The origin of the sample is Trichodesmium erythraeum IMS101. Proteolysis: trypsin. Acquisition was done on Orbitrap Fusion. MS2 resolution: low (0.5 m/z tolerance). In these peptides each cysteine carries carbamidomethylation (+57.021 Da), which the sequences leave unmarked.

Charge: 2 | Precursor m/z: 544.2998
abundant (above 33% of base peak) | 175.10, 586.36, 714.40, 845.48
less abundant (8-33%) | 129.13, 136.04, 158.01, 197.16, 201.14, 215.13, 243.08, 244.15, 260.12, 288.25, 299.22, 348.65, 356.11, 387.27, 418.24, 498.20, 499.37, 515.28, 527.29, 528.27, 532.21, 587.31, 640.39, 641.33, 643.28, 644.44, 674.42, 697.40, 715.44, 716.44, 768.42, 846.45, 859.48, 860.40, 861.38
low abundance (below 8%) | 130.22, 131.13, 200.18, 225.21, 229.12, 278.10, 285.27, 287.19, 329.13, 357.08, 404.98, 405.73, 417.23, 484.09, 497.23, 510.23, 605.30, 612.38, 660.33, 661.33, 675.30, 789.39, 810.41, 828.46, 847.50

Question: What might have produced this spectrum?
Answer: ELMQAQVIR, 0.99

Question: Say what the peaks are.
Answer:
175.10  y1
288.25  y2
387.27  y3
515.28  y4
586.36  y5
714.40  y6
845.48  y7
243.08  b2
697.40  y6-NH3
828.46  y7-NH3
225.21  b2-H2O
356.11  b3-H2O
215.13  a2
587.31  y5 M+1
715.44  y6 M+1
846.45  y7 M+1